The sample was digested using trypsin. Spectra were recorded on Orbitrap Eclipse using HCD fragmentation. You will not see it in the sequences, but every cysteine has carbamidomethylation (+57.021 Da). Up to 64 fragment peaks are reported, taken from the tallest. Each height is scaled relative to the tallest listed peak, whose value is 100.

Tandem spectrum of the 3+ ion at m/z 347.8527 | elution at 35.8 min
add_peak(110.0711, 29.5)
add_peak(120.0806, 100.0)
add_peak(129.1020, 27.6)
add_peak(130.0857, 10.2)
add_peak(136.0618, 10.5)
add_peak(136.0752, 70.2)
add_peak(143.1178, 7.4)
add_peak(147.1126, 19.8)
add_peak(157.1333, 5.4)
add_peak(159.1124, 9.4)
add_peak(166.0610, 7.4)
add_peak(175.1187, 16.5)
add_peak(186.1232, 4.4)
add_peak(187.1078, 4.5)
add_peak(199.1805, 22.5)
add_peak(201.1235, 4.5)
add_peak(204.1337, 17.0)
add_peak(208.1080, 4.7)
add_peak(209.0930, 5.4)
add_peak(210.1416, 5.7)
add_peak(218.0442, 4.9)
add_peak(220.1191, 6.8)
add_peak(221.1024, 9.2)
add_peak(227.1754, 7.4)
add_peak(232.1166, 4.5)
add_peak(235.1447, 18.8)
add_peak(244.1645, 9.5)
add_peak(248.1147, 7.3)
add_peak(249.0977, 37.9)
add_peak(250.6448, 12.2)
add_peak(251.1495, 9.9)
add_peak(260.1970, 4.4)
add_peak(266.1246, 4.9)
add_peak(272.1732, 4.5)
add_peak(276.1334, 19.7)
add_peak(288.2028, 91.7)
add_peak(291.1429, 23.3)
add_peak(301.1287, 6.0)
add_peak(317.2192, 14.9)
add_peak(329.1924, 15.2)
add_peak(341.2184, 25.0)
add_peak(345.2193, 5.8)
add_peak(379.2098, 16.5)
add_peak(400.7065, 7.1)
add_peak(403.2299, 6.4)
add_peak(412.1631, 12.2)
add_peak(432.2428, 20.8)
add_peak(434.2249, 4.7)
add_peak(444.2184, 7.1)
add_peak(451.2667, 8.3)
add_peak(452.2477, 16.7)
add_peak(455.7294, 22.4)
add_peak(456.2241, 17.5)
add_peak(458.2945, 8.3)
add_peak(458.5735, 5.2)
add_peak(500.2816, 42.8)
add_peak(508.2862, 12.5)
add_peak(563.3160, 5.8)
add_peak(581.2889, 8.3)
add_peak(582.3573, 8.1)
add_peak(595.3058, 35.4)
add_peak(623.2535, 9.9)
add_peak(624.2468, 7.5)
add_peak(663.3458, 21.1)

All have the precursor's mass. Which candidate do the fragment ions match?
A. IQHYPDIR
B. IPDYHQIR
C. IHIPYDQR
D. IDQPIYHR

A, IQHYPDIR.

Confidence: 99%
Identified fragments:
288.2028: y2
136.0752: imm. Y
500.2816: y4
110.0711: imm. H
455.7294: y7-18(2+)
663.3458: y5
456.2241: y7-17(2+)
175.1187: y1
379.2098: b3
250.6448: y4(2+)
400.7065: y6(2+)
403.2299: y3
434.2249: b7(2+)